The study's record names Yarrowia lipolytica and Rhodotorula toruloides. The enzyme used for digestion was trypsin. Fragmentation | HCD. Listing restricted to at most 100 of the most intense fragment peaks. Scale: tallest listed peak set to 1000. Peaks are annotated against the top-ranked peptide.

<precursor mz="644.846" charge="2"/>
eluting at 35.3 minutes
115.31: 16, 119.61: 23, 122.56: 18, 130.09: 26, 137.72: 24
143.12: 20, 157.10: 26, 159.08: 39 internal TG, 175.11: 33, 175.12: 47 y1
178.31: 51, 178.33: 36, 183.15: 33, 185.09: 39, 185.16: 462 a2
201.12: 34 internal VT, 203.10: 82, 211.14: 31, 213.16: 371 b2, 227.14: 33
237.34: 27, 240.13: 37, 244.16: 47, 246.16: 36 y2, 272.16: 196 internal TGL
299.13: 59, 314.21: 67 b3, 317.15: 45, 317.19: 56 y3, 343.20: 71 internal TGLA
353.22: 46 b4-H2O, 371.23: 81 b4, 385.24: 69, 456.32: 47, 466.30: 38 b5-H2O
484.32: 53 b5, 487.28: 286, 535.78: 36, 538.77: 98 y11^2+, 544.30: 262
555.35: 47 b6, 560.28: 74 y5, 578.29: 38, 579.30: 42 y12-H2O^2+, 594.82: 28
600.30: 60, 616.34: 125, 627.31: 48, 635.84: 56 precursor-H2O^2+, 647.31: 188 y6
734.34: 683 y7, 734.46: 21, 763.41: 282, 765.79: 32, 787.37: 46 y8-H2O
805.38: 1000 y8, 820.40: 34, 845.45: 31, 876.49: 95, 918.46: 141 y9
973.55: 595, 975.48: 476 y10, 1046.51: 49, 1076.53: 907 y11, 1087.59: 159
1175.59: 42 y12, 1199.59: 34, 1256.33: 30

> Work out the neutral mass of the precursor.
A neutral mass of 1287.677 Da follows from (m/z − 1.00728) × 2.

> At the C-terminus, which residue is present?
R, that is, arginine.

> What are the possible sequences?
LVTGLASSNEAAR (99%)

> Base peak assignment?
Ion: y8. m/z: 805.38. Corresponds to the last 8 residues (ASSNEAAR), charge 1+.

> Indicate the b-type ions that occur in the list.
b2, b3, b4, b5 and b6.